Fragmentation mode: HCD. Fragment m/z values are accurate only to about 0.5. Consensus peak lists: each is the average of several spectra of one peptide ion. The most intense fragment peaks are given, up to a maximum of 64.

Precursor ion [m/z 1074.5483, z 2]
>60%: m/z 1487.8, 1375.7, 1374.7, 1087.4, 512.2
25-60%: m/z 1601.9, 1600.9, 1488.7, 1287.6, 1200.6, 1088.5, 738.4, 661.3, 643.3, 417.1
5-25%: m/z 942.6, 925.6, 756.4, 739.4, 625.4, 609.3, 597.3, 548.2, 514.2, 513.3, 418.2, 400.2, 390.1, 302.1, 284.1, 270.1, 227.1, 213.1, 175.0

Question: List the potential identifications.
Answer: EM[Oxidation]ASILLSSLYADLLSSYR
Match probability: 99%
Alternatives: -

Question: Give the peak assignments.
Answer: 1374.7 is y(12), 1375.7 is y(12) 13C, 1487.8 is y(13), 512.2 is y(4), 1087.4 is y(9), 417.1 is b(4)-H2O, 738.4 is y(6), 1600.9 is y(14), 1287.6 is y(11), 1488.7 is y(13) 13C, 1601.9 is y(14) 13C, 1200.6 is y(10), 643.3 is b(6)-H2O, 661.3 is b(6), 1088.5 is y(9) 13C, 625.4 is y(5), 739.4 is y(6) 13C, 175.0 is y(1), 548.2 is b(5), 756.4 is b(7)-H2O, 513.3 is y(4) 13C, 418.2 is b(4)-H2O 13C

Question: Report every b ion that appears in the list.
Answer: b5 and b6.